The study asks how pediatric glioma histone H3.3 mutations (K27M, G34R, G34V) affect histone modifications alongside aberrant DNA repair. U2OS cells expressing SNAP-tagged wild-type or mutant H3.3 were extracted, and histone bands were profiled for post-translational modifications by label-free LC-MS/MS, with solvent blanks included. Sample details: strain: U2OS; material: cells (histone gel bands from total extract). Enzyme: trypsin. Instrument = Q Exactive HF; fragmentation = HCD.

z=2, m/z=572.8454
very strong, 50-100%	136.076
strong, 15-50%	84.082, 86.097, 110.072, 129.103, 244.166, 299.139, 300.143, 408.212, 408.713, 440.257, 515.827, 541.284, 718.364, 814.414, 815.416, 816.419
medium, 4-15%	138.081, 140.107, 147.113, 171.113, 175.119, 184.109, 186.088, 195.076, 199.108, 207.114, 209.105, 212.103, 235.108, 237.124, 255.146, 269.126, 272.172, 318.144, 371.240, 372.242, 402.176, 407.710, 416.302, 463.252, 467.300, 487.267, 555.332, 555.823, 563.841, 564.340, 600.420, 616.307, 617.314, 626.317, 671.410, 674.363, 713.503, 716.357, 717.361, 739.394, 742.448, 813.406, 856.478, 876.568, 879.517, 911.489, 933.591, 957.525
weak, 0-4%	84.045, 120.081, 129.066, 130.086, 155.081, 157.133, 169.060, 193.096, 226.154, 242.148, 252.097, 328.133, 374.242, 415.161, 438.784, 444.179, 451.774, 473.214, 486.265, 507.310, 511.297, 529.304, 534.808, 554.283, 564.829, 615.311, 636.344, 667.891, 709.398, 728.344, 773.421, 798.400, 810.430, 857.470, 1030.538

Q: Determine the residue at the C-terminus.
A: Lysine [K].

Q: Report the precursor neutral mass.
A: That works out to 1143.676 Da: (m/z − 1.00728) × 2.

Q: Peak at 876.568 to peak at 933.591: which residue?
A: Gap 57.023: glycine (G), residue mass 57.021.

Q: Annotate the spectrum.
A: y1 +K (147.113); y3 +LR (416.302); y4 +K[Propionyl] (600.420); y5 +I (713.503); y6 +Y (876.568); y6^2 (438.784); y7 +G (933.591); y7^2 (467.300); y8^2 +P (515.827); b2 +NP (212.103); b3 +G (269.126); y1-H2O (129.103); y1-NH3 (130.086); y8-NH3^2 (507.310); b2-NH3 (195.076); b3-NH3 (252.097); b4-NH3 (415.161); a2 (184.109); p-H2O^2 (563.841); p-NH3^2 (564.340); internal-PGY (318.144); imm K-NH3 (84.082); imm L/I (86.097); imm Y (136.076)

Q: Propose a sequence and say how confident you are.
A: NPGYIK[Propionyl]LRK (prob. 90%)